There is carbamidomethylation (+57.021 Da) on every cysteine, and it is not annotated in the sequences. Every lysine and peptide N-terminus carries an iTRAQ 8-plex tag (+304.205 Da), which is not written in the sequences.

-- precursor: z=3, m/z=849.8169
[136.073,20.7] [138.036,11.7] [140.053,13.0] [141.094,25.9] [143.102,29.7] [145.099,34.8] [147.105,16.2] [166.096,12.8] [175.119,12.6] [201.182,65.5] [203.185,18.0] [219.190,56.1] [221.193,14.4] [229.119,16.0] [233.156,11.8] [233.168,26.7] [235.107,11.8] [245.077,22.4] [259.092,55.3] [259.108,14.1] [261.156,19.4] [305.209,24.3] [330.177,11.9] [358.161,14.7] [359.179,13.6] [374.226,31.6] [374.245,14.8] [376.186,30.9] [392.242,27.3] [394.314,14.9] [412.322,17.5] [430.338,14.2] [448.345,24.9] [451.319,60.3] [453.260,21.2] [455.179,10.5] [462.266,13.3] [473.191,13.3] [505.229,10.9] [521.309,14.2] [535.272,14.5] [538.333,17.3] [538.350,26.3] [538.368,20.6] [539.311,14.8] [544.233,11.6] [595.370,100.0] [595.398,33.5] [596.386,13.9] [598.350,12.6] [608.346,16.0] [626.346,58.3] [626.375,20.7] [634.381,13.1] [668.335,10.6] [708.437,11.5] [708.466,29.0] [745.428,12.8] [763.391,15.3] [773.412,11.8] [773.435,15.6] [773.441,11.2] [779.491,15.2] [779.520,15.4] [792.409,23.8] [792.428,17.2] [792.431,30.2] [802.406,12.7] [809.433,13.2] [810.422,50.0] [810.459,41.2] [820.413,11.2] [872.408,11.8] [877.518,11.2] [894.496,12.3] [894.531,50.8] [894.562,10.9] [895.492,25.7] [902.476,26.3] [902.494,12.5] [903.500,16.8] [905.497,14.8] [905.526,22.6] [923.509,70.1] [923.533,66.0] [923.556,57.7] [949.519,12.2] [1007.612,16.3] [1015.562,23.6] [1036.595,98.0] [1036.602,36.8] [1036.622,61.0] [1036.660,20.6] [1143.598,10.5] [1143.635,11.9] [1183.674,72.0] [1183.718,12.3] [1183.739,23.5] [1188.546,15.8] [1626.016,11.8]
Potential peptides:
#1 SFSPSIIFIDEIDAIGSK, 99%
Modifications: only the fixed ones
Chemical formula: C103[13C]14H187N25[15N]2O35
Theoretical neutral mass: 2546.4093 Da
Share of listed intensity explained: 34%
Backbone bonds with an ion: 14 of 17
Neutral mass: 2546.429 Da
Stretches of unproven order: P4-S5, I9-E11
Assignments: 358.161 [int IDE], 374.245 [int IIF], 376.186 [int FID], 392.242 [b1], 451.319 [y1], 505.229 [int FIDE], 521.309 [b2-H2O], 538.350 [y2], 539.311 [b2], 595.370 [y3], 598.350 [a3], 608.346 [b3-H2O], 626.346 [b3], 708.466 [y4], 779.491 [y5], 792.428 [b5-H2O], 810.422 [b5], 894.531 [y6], 905.497 [b6-H2O], 923.509 [b6], 1007.612 [y7], 1036.595 [b7], 1183.674 [b8]

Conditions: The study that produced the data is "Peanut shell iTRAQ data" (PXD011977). The sample comes from Arachis hypogaea. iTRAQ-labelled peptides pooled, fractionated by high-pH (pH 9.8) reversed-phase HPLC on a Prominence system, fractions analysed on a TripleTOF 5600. Sample conditions: run type: fraction series; material: shell; extract: high-pH reversed-phase peptide fraction; itraq channels: mixed treatment conditions. Proteins were digested with trypsin. The instrument was TripleTOF 5600.